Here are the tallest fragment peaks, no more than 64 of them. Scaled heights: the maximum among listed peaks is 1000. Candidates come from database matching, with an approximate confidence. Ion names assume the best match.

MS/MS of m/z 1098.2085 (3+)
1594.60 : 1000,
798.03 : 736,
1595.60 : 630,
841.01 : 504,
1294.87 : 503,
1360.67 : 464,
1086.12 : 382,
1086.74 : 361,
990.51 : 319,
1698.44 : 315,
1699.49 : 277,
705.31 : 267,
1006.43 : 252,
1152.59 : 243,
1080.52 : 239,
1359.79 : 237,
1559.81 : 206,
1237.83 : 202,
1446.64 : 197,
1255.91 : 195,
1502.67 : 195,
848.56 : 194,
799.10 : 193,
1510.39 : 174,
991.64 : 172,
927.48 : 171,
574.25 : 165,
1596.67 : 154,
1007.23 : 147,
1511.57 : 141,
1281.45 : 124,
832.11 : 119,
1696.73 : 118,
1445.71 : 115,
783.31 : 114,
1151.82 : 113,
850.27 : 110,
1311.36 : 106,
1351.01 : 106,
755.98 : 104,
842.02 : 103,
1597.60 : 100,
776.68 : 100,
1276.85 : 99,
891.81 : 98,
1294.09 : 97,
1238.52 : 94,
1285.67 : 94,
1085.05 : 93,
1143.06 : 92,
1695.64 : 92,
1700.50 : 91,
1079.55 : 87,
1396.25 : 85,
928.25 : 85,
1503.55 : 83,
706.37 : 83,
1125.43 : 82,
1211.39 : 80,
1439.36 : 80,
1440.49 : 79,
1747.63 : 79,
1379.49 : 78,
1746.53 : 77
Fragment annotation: y5 = 574.25; y6 = 705.31; y9 = 990.51; y11 = 1281.45; y14 = 1594.60; y14++ = 798.03; y15 = 1695.64; y15++ = 848.56; y16++ = 891.81; y17++ = 927.48; y20++ = 1085.05; y23++ = 1255.91; b7 = 783.31; b11 = 1211.39; b14++ = 755.98; b16++ = 850.27; b19++ = 1006.43; b21++ = 1151.82; b23++ = 1238.52; b24++ = 1294.87; b27++ = 1446.64; b28++ = 1502.67; b29++ = 1559.81; b16-H2O++ = 841.01; b21-H2O++ = 1143.06; b24-H2O++ = 1285.67; b25-H2O++ = 1351.01; y6 isotope = 706.37; y9 isotope = 991.64; y14 isotope = 1595.60; y15 isotope = 1696.73
Likeliest peptide: AKPIMLEPIMSVEASTPTDYQGDIMGDLNR - 99%
Formula: C141H230N36O48S3 | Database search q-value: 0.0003

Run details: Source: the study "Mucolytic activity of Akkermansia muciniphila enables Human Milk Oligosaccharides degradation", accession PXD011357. The sample comes from Akkermansia muciniphila ATCC BAA-835. Experimental condition: strain: Muc T (ATCC BAA-835); material: cells; genotype: wild type; medium: basal medium with 0.5% purified mucin; time: 15 h. The protease here was trypsin. For these measurements the instrument was LTQ Orbitrap and fragmentation was done by CID. Expect fragment mass errors of up to 0.5 m/z.